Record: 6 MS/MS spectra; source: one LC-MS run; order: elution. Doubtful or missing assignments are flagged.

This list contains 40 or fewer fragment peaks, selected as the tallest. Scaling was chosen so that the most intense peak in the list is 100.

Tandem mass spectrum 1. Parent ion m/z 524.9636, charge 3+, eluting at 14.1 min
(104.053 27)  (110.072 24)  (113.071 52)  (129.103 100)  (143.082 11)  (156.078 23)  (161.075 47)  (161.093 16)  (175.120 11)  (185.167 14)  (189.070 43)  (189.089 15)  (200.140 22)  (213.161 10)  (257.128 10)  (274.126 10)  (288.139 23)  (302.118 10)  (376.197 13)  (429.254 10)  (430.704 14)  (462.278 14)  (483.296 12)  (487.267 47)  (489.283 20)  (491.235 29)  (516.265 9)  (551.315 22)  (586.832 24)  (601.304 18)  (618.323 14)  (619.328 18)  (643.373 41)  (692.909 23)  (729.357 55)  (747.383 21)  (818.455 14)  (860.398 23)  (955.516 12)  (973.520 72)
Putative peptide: GMVLAKPGSIKPHTH
Chance of being right: 99%
Elemental formula: C70H117N21O18S
Fragment ions:
(104.053 27)(imm(M))  (110.072 24)(imm(H))  (113.071 52)(?)  (129.103 100)(?)  (143.082 11)(?)  (156.078 23)(y1)  (161.075 47)(a2)  (161.093 16)(?)  (175.120 11)(?)  (185.167 14)(int. VL-CO)  (189.070 43)(b2)  (189.089 15)(?)  (200.140 22)(int. AK)  (213.161 10)(int. VL)  (257.128 10)(y2)  (274.126 10)(?)  (288.139 23)(b3)  (302.118 10)(?)  (376.197 13)(?)  (429.254 10)(y12³⁺)  (430.704 14)(?)  (462.278 14)(y13³⁺)  (483.296 12)(int. PGSIK)  (487.267 47)(y9²⁺)  (489.283 20)(?)  (491.235 29)(y4)  (516.265 9)(?)  (551.315 22)(y10²⁺)  (586.832 24)(y11²⁺)  (601.304 18)(?)  (618.323 14)(?)  (619.328 18)(y5)  (643.373 41)(y12²⁺)  (692.909 23)(y13²⁺)  (729.357 55)(?)  (747.383 21)(?)  (818.455 14)(?)  (860.398 23)(?)  (955.516 12)(y9-H2O)  (973.520 72)(y9)

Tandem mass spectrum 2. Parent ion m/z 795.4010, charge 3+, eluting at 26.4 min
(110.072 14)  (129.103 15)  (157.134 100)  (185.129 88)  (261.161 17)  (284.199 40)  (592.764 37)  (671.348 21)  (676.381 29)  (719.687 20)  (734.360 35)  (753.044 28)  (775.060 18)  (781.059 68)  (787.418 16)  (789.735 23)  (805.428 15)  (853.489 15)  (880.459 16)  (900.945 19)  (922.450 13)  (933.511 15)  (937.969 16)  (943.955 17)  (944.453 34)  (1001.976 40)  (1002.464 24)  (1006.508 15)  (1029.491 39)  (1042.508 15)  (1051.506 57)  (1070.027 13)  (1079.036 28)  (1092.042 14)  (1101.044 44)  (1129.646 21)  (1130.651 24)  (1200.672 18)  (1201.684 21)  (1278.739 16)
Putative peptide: AIVVDSPTTFDAPVKEPERFK with a calcium ion in place of two protons (+37.947 Da); the site is not settled
Chance of being right: 40%
Competing matches: anything else (60%)
Fragment ions:
(110.072 14)(?)  (129.103 15)(y1-H2O)  (157.134 100)(a2)  (185.129 88)(b2)  (261.161 17)(?)  (284.199 40)(b3)  (592.764 37)(?)  (671.348 21)(?)  (676.381 29)(y5)  (719.687 20)(?)  (734.360 35)(?)  (753.044 28)(?)  (775.060 18)(?)  (781.059 68)(?)  (787.418 16)(y6-H2O)  (789.735 23)(precursor-NH3³⁺)  (805.428 15)(y6)  (853.489 15)(?)  (880.459 16)(?)  (900.945 19)(?)  (922.450 13)(?)  (933.511 15)(y7)  (937.969 16)(?)  (943.955 17)(y16²⁺)  (944.453 34)(y16²⁺ M+1)  (1001.976 40)(?)  (1002.464 24)(?)  (1006.508 15)(?)  (1029.491 39)(?)  (1042.508 15)(y18-NH3²⁺)  (1051.506 57)(?)  (1070.027 13)(?)  (1079.036 28)(?)  (1092.042 14)(y19-NH3²⁺)  (1101.044 44)(?)  (1129.646 21)(y9)  (1130.651 24)(y9 M+1)  (1200.672 18)(y10)  (1201.684 21)(y10 M+1)  (1278.739 16)(?)

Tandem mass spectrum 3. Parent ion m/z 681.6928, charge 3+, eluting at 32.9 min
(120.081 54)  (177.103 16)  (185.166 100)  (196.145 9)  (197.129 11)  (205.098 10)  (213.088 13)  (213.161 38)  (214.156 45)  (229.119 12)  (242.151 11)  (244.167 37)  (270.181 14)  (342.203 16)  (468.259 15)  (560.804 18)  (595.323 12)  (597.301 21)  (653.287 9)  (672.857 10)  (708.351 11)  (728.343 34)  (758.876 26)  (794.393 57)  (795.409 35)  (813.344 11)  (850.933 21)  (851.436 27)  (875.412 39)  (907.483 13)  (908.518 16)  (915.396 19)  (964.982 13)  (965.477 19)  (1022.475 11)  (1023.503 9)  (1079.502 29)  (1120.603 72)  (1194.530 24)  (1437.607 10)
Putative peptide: LDLLATAMEDRLHQPYR picked at isotope +1
Chance of being right: 90%
Elemental formula: C89H144N26O27S
Fragment ions:
(120.081 54)(?)  (177.103 16)(?)  (185.166 100)(?)  (196.145 9)(?)  (197.129 11)(?)  (205.098 10)(?)  (213.088 13)(?)  (213.161 38)(?)  (214.156 45)(?)  (229.119 12)(b2)  (242.151 11)(?)  (244.167 37)(?)  (270.181 14)(?)  (342.203 16)(b3)  (468.259 15)(?)  (560.804 18)(?)  (595.323 12)(?)  (597.301 21)(?)  (653.287 9)(?)  (672.857 10)(?)  (708.351 11)(y11²⁺)  (728.343 34)(?)  (758.876 26)(y12²⁺)  (794.393 57)(y13²⁺)  (795.409 35)(b14-H2O²⁺)  (813.344 11)(?)  (850.933 21)(y14²⁺)  (851.436 27)(y14²⁺ M+1)  (875.412 39)(?)  (907.483 13)(y15²⁺)  (908.518 16)(?)  (915.396 19)(?)  (964.982 13)(y16²⁺)  (965.477 19)(y16²⁺ M+1)  (1022.475 11)(?)  (1023.503 9)(?)  (1079.502 29)(?)  (1120.603 72)(?)  (1194.530 24)(?)  (1437.607 10)(?)

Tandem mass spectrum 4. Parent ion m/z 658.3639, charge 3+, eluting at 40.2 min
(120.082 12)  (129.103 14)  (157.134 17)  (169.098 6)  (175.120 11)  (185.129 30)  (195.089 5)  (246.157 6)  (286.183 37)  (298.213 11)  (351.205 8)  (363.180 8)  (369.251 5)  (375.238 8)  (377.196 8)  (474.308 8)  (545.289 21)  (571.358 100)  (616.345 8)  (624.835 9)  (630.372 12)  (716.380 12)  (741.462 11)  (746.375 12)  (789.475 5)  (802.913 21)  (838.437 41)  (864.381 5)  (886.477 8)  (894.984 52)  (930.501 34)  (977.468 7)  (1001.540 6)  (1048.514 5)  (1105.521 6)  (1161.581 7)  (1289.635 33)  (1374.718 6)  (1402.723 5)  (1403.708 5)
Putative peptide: IALALQDGLEDAGIPVTVR + a sodium ion in place of a proton (+21.982 Da) (site open)
Chance of being right: 90%
Fragment ions:
(120.082 12)(?)  (129.103 14)(?)  (157.134 17)(a2)  (169.098 6)(?)  (175.120 11)(y1)  (185.129 30)(b2)  (195.089 5)(?)  (246.157 6)(?)  (286.183 37)(y5²⁺)  (298.213 11)(b3)  (351.205 8)(?)  (363.180 8)(?)  (369.251 5)(b4)  (375.238 8)(y3)  (377.196 8)(?)  (474.308 8)(y4)  (545.289 21)(?)  (571.358 100)(y5)  (616.345 8)(?)  (624.835 9)(y12²⁺)  (630.372 12)(?)  (716.380 12)(?)  (741.462 11)(y7)  (746.375 12)(y14²⁺)  (789.475 5)(?)  (802.913 21)(y15²⁺)  (838.437 41)(y16²⁺)  (864.381 5)(?)  (886.477 8)(y17-NH3²⁺)  (894.984 52)(y17²⁺)  (930.501 34)(y18²⁺)  (977.468 7)(?)  (1001.540 6)(?)  (1048.514 5)(?)  (1105.521 6)(?)  (1161.581 7)(b11)  (1289.635 33)(b13)  (1374.718 6)(?)  (1402.723 5)(b14)  (1403.708 5)(?)

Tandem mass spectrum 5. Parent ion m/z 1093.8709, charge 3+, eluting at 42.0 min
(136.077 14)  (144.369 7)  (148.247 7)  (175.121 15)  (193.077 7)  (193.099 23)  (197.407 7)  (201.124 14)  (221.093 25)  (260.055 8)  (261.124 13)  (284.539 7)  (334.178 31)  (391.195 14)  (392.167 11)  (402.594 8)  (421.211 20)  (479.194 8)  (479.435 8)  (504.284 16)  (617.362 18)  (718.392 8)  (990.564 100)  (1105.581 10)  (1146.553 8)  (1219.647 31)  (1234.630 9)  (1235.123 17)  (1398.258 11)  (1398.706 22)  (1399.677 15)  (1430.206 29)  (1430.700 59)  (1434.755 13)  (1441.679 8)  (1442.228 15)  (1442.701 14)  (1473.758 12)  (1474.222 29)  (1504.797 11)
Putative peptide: none found

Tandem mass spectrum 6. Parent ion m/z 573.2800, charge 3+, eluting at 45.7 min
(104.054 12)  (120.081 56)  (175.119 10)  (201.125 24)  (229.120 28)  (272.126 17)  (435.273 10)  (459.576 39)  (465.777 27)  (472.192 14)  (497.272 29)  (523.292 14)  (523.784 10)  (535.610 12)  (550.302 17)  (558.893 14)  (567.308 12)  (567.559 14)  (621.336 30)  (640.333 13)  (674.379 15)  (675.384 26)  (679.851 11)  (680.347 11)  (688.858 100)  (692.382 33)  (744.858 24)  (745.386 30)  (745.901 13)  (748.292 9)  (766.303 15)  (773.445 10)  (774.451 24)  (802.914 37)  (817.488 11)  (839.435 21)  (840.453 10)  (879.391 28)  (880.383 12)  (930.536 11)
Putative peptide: AGTGGEEAALFAADLFR + a sodium ion in place of a proton (+21.982 Da) (site open)
Chance of being right: 90%
Fragment ions:
(104.054 12)(?)  (120.081 56)(imm(F))  (175.119 10)(y1)  (201.125 24)(?)  (229.120 28)(?)  (272.126 17)(int. EAA)  (435.273 10)(y3)  (459.576 39)(?)  (465.777 27)(?)  (472.192 14)(?)  (497.272 29)(?)  (523.292 14)(?)  (523.784 10)(?)  (535.610 12)(?)  (550.302 17)(y4)  (558.893 14)(?)  (567.308 12)(?)  (567.559 14)(?)  (621.336 30)(y5)  (640.333 13)(?)  (674.379 15)(?)  (675.384 26)(?)  (679.851 11)(?)  (680.347 11)(?)  (688.858 100)(?)  (692.382 33)(y6)  (744.858 24)(y14²⁺)  (745.386 30)(?)  (745.901 13)(?)  (748.292 9)(b9-H2O)  (766.303 15)(b9)  (773.445 10)(?)  (774.451 24)(?)  (802.914 37)(?)  (817.488 11)(?)  (839.435 21)(y7)  (840.453 10)(?)  (879.391 28)(b10)  (880.383 12)(?)  (930.536 11)(?)

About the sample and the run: Sample from Desulfofundulus sp. TPOSR. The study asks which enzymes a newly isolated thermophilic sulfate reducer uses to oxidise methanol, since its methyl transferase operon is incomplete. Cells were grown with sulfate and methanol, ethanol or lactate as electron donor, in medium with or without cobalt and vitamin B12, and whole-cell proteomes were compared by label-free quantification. Experimental condition: strain: TPOSR (DSM 110707); genome: GCF_011393055.1; material: cells; treatment: lactate (20 mM) as electron donor; time: mid-exponential phase. Proteins were digested with trypsin. These are HCD spectra acquired on Orbitrap Exploris 480.